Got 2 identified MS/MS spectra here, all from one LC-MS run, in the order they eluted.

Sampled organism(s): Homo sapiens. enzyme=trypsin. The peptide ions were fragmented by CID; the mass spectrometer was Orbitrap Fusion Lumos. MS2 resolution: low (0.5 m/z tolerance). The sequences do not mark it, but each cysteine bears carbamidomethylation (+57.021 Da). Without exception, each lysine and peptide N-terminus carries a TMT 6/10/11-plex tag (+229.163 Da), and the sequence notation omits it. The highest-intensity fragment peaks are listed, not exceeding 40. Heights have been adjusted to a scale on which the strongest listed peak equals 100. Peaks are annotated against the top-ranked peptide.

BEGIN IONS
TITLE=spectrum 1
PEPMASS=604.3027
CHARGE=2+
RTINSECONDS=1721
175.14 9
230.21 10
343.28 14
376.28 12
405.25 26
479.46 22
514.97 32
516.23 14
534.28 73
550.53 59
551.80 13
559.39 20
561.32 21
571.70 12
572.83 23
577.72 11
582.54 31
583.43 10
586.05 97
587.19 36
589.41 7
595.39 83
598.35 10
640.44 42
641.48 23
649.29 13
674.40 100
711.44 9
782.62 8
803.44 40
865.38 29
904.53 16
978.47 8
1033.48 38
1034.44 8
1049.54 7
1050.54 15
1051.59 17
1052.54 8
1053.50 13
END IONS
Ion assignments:
175.14 y1
405.25 y3
534.28 y4
649.29 y5
865.38 y7
343.28 b1
559.39 b3
674.40 b4
803.44 b5
904.53 b6
1033.48 b7
516.23 y4-H2O
595.39 prec-H2O++
1034.44 b7 iso1
Top hit: ISEDETER - 99%

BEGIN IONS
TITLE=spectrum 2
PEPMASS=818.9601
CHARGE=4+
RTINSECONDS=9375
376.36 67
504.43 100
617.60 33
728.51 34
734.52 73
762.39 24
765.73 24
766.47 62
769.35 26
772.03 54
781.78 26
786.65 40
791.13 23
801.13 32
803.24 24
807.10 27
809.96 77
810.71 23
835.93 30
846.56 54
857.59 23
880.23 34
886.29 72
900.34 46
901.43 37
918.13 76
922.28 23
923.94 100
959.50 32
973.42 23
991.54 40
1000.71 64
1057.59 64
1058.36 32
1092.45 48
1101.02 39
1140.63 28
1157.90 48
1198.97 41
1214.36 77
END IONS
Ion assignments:
376.36 y1
504.43 y2
617.60 y3
846.56 y5
959.50 y6
786.65 b9++
1000.71 b13++
1057.59 b14++
1101.02 b15++
1157.90 b16++
1214.36 b17++
Top hit: QEIENLKEEVESLNSLINDLQK - 99%